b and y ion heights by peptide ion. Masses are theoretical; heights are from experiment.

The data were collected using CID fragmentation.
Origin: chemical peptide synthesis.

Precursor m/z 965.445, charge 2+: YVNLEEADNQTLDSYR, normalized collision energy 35
1182.539   1.00 y10, 1311.581   1.00 y11, 1111.501   0.97 y9, 540.241   0.92 y4,
754.373   0.78 y6, 996.474   0.57 y8, 1440.624   0.55 y12, 425.214   0.43 y3,
653.325   0.43 y5, 934.415   0.35 b8, 882.432   0.30 y7, 1176.517   0.30 b10,
1390.649   0.28 b12, 834.379   0.26 y14^2, 748.351   0.22 b6, 819.388   0.22 b7,
377.182   0.20 b3, 1505.675   0.20 b13, 619.309   0.19 b5, 1277.564   0.17 b11,
1553.708   0.14 y13, 490.266   0.13 b4, 1048.458   0.12 b9, 883.913   0.11 y15^2,
338.182   0.10 y2, 720.815   0.09 y12^2, 1755.771   0.08 b15, 1667.751   0.07 y14,
1592.708   0.06 b14, 591.773   0.03 y10^2, 556.254   0.02 y9^2, 656.294   0.02 y11^2,
777.358   0.02 y13^2

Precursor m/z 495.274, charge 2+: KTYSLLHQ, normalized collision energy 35
861.446   1.00 y7, 843.472   0.72 b7, 760.399   0.51 y6, 422.240   0.34 b7^2,
706.413   0.29 b6, 284.135   0.27 y2, 393.213   0.25 b3, 431.227   0.19 y7^2,
597.336   0.18 y5, 397.219   0.16 y3, 147.076   0.13 y1, 480.245   0.13 b4,
593.329   0.11 b5, 380.703   0.08 y6^2, 230.150   0.07 b2, 510.303   0.05 y4,
353.710   0.04 b6^2, 299.171   0.01 y5^2

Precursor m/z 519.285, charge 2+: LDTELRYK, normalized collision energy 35
405.229   1.00 y6^2, 462.743   0.24 y7^2, 579.361   0.24 y4, 809.452   0.23 y6,
708.404   0.10 y5, 466.277   0.09 y3, 229.118   0.08 b2, 728.394   0.07 b6,
891.457   0.07 b7, 924.479   0.06 y7, 310.176   0.04 y2, 330.166   0.03 b3,
459.209   0.03 b4, 446.232   0.02 b7^2, 290.184   0.01 y4^2